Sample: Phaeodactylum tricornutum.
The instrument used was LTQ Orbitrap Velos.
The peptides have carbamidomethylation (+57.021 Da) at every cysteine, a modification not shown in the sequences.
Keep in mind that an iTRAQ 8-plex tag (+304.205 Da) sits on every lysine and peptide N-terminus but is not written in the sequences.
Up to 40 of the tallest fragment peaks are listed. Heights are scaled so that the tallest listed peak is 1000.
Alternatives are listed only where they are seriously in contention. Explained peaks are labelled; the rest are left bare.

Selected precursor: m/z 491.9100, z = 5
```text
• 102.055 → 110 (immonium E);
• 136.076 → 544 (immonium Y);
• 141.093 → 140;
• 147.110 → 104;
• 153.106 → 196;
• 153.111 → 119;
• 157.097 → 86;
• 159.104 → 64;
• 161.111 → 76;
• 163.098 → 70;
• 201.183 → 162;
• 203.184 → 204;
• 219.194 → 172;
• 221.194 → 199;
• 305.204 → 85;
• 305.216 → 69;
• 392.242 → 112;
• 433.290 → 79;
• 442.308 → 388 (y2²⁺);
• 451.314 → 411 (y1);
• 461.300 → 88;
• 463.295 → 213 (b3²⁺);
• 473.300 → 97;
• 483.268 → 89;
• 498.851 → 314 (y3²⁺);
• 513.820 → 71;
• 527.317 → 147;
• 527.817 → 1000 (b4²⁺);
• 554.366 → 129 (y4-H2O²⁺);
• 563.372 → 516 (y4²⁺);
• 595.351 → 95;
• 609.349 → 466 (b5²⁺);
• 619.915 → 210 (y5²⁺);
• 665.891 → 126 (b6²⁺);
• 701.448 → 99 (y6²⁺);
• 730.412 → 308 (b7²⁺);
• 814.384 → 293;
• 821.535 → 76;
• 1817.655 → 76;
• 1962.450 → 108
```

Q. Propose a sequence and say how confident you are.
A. TSKEYLEIKK
Certainty: firm
Close rivals: none